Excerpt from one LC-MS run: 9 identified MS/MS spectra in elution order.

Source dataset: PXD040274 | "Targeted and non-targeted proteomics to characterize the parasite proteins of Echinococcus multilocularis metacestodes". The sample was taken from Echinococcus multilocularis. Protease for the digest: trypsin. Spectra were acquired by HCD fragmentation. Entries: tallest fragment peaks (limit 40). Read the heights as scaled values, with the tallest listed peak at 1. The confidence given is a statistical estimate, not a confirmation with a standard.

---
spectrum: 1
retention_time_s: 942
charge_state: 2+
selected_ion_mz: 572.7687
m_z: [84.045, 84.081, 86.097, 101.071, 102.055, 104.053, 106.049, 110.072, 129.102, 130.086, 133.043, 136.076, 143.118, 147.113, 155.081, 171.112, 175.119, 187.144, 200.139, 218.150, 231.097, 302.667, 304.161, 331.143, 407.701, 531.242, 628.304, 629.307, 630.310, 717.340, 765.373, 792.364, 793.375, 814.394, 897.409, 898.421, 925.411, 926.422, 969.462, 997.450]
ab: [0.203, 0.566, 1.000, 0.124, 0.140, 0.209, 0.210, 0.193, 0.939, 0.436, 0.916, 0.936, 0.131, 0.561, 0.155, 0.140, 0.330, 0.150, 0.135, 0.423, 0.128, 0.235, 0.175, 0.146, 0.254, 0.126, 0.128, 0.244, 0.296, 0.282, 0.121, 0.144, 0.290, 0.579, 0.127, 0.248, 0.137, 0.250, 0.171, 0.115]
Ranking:
1) VAC[Carbamidomethyl]PPDASEAK [99%]
Precursor mass error: -0.2 ppm
Bond coverage: 5 of 10
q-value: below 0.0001
Order not fixed by the main ion series: V1-A2, P5-E9
Peak identities: Imm-E-H2O = 84.05, Imm-K-NH3 = 84.08, Imm-E = 102.06, y1-H2O = 129.10, y1-NH3 = 130.09, Imm-C(cam) = 133.04, a2 = 143.12, y1 = 147.11, b2 = 171.11, y2-H2O = 200.14, y2 = 218.15, b3 = 331.14, y8++ = 407.70, y7 = 717.34, y8 = 814.39

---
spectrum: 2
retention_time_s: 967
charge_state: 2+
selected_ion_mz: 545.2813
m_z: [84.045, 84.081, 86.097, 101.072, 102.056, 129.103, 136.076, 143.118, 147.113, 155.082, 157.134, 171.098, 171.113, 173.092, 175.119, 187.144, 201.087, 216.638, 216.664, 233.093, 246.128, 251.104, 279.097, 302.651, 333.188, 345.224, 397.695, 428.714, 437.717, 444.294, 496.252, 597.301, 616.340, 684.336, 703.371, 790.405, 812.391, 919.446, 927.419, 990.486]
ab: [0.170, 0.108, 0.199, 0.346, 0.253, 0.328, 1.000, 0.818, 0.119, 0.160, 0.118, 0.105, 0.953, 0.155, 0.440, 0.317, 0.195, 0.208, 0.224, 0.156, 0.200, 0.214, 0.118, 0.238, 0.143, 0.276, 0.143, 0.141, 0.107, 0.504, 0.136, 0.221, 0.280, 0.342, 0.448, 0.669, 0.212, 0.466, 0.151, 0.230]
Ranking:
1) VAESSGDVAVR [99%]
Precursor mass error: +1.7 ppm
Bond coverage: 8 of 10
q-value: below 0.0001
Order not fixed by the main ion series: G6-D7, A9-V10
Peak identities: Imm-E-H2O = 84.05, Imm-E = 102.06, a2 = 143.12, b2 = 171.11, internal AE-CO = 173.09, y1 = 175.12, internal AE = 201.09, y3 = 345.22, y4 = 444.29, y6 = 616.34, y7 = 703.37, y8 = 790.41, y9 = 919.45, y10 = 990.49
Another precursor seems to contribute: YDQSTYTGR, 2+, precursor 545.75. Ions: b2 = 279.10, y3 = 333.19, y4 = 496.25, y5 = 597.30, y7 = 812.39, y8 = 927.42

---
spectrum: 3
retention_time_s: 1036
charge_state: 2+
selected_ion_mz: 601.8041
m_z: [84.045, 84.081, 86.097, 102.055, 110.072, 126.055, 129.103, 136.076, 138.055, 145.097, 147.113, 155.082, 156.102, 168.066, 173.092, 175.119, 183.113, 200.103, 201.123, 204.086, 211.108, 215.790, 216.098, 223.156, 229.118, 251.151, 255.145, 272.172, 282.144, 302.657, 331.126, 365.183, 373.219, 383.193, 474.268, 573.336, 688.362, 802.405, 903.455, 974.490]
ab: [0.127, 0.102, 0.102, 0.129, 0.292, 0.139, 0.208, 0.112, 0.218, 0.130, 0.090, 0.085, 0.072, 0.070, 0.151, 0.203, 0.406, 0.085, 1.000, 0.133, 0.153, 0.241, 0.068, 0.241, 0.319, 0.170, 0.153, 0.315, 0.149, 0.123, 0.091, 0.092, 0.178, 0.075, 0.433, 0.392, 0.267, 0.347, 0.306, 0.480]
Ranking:
1) EVATNDVTTPR [99%]
Precursor mass error: -0.2 ppm
Bond coverage: 9 of 10
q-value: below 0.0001
Order not fixed by the main ion series: E1-V2
Peak identities: Imm-E-H2O = 84.05, a1 = 102.06, internal AT-CO = 145.10, internal AT-H2O = 155.08, internal AT = 173.09, y1 = 175.12, a2 = 201.12, b2-H2O = 211.11, internal TN = 216.10, b2 = 229.12, y2-NH3 = 255.15, y2 = 272.17, b3-H2O = 282.14, internal TND = 331.13, y3 = 373.22, b4-H2O = 383.19, y4 = 474.27, y5 = 573.34, y6 = 688.36, y7 = 802.41, y8 = 903.46, y9 = 974.49

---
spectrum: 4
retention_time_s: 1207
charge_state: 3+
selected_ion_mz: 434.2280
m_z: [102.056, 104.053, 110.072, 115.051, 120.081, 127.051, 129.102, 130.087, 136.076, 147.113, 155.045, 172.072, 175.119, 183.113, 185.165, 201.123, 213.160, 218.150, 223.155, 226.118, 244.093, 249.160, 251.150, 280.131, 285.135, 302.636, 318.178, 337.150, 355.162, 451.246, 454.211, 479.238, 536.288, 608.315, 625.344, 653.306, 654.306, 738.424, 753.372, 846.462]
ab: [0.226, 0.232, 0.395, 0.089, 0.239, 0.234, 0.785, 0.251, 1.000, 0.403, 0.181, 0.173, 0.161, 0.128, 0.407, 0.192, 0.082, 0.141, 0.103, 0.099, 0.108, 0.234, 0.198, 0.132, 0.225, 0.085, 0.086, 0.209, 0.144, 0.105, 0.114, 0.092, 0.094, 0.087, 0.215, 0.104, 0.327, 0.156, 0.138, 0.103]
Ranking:
1) GNEVYLNNHLK [99%]
Precursor mass error: +3.9 ppm
Bond coverage: 5 of 10
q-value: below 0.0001
Order not fixed by the main ion series: G1-N2, E3-V4, N7-L10
Peak identities: Imm-E = 102.06, Imm-H = 110.07, y1-H2O = 129.10, y1-NH3 = 130.09, Imm-Y = 136.08, y1 = 147.11, b2-NH3 = 155.05, b2 = 172.07, y7++ = 451.25, internal LNNH = 479.24, y5-NH3 = 608.32, y5 = 625.34, y6 = 738.42

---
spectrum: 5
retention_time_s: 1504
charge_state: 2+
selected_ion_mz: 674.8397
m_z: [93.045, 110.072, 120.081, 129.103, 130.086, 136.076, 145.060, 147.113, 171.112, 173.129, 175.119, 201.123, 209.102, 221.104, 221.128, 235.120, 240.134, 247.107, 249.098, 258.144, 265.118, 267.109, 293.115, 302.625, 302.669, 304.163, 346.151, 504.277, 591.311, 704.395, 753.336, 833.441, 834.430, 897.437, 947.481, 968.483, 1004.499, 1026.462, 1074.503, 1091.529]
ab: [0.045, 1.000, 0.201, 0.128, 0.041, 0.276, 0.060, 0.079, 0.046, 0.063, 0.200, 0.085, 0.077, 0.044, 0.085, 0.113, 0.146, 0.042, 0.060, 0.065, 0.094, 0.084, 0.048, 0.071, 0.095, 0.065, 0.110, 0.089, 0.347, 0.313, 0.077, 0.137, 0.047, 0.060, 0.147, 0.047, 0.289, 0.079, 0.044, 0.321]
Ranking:
1) GSLSGNEISSIER [99%]
Precursor mass error: +1.4 ppm
Bond coverage: 10 of 12
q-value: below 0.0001
Order not fixed by the main ion series: G1-S2, S10-I11
Peak identities: b2 = 145.06, internal SL-CO = 173.13, y1 = 175.12, internal SL = 201.12, b3-H2O = 240.13, b3 = 258.14, y2 = 304.16, y4 = 504.28, y5 = 591.31, y6 = 704.40, y7 = 833.44, y8 = 947.48, y9 = 1004.50, y10-NH3 = 1074.50, y10 = 1091.53

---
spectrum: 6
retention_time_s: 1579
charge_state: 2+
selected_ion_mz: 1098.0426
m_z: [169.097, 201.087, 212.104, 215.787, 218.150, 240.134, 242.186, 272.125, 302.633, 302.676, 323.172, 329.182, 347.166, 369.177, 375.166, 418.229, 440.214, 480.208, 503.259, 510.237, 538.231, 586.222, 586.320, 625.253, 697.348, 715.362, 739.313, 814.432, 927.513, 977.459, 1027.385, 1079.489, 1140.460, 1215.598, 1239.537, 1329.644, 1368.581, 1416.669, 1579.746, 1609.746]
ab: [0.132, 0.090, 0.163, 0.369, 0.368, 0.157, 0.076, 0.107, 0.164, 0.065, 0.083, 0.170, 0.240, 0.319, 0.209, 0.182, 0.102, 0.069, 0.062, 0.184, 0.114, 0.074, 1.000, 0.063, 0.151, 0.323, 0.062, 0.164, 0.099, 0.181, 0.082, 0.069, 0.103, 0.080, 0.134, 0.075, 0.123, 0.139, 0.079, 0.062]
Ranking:
1) LKPGGYYSNC[Carbamidomethyl]QLVEPAAEAK [99%]
Precursor mass error: -1.0 ppm
Bond coverage: 11 of 19
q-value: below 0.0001
Order not fixed by the main ion series: L1-K2, P3-Y6, C10-Q11, P15-A16, A17-E18, A19-K20
Peak identities: internal PA = 169.10, internal AE = 201.09, internal PGG = 212.10, y2 = 218.15, internal PAA = 240.13, b2 = 242.19, internal AAE = 272.13, y3-H2O = 329.18, internal EPAA = 369.18, internal PGGY = 375.17, y4 = 418.23, internal PAAEA = 440.21, internal PGGYY = 538.23, y6 = 586.32, y7-H2O = 697.35, y7 = 715.36, y8 = 814.43, y9 = 927.51, y18++ = 977.46, y11 = 1215.60, y12 = 1329.64, y13 = 1416.67, y14 = 1579.75

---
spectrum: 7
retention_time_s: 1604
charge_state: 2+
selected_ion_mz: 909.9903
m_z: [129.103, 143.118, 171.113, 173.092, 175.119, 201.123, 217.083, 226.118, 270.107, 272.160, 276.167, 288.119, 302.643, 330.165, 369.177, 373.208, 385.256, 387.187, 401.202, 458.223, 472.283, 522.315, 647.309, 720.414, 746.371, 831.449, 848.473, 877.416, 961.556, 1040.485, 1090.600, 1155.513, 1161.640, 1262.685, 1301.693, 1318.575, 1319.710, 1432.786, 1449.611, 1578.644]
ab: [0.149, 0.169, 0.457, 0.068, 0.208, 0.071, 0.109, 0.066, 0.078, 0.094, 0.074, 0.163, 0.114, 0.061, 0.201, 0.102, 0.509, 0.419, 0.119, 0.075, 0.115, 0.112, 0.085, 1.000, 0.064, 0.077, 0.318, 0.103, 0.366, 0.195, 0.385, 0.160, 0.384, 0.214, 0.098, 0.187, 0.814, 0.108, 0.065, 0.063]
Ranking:
1) VATDIGTAELQPTHPIR [99%]
Precursor mass error: +1.4 ppm
Bond coverage: 13 of 16
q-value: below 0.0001
Order not fixed by the main ion series: V1-A2, P12-T13, P15-I16
Peak identities: a2 = 143.12, b2 = 171.11, internal AT = 173.09, y1 = 175.12, internal TD = 217.08, internal QP = 226.12, internal ATD-H2O = 270.11, b3 = 272.16, internal ATD = 288.12, internal TDI = 330.17, b4-H2O = 369.18, y3 = 385.26, b4 = 387.19, internal ATDI = 401.20, y4 = 522.32, y6 = 720.41, y7-NH3 = 831.45, y7 = 848.47, y8 = 961.56, y9 = 1090.60, y10 = 1161.64, y11 = 1262.69, y12-H2O = 1301.69, y12 = 1319.71, y13 = 1432.79
Another precursor seems to contribute: KNEMYDYMVNQETR, 2+, precursor 910.90. Ions: y2 = 276.17, y5 = 647.31, y7 = 877.42, y8 = 1040.49, y9 = 1155.51, y10 = 1318.58, y11 = 1449.61

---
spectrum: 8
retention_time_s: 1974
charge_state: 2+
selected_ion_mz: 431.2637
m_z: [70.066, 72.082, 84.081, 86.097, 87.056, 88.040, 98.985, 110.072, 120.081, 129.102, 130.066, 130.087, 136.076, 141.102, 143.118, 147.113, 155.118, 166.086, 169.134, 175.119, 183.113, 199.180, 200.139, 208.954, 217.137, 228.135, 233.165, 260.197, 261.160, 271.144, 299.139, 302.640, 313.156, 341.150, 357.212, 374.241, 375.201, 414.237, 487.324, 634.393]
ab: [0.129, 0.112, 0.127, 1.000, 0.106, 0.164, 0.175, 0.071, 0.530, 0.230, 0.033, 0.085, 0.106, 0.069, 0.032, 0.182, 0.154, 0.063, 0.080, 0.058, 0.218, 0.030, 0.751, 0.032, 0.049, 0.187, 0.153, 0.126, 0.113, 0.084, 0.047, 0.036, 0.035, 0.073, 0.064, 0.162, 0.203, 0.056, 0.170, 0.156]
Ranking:
1) NLFINLK [99%]
Precursor mass error: +1.0 ppm
Bond coverage: 5 of 6
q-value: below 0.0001
Order not fixed by the main ion series: N1-L2
Peak identities: Imm-K-NH3 = 84.08, Imm-L/I = 86.10, a1 = 87.06, Imm-F = 120.08, y1-H2O = 129.10, y1-NH3 = 130.09, y1 = 147.11, a2 = 200.14, b2 = 228.14, internal LF-CO = 233.17, y2 = 260.20, internal LF = 261.16, y3-NH3 = 357.21, y3 = 374.24, b3 = 375.20, y4 = 487.32, y5 = 634.39

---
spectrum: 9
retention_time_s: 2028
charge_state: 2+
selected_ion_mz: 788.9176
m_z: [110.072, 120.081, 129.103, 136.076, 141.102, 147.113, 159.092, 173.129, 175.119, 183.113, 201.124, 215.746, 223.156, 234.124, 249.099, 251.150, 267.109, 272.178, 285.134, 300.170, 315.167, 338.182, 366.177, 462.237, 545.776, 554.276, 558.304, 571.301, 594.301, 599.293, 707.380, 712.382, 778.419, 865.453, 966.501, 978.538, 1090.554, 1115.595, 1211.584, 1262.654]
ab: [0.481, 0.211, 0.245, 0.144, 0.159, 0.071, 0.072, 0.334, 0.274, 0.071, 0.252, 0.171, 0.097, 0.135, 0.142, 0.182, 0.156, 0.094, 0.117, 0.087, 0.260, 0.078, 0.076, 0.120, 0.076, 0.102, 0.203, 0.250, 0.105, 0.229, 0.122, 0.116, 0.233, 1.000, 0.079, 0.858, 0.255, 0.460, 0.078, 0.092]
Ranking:
1) SLNFHLSALQQYR [99%]
Precursor mass error: +3.1 ppm
Bond coverage: 10 of 12
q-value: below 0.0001
Order not fixed by the main ion series: S1-L2
Peak identities: Imm-H = 110.07, Imm-F = 120.08, Imm-Y = 136.08, a2 = 173.13, y1 = 175.12, b2-H2O = 183.11, b2 = 201.12, internal HL-CO = 223.16, internal HL = 251.15, internal FH = 285.13, b3 = 315.17, y2 = 338.18, b4 = 462.24, y9++ = 558.30, a5 = 571.30, y4 = 594.30, b5 = 599.29, y5 = 707.38, b6 = 712.38, y6 = 778.42, y7 = 865.45, b9-NH3 = 966.50, y8 = 978.54, y9 = 1115.60, y10 = 1262.65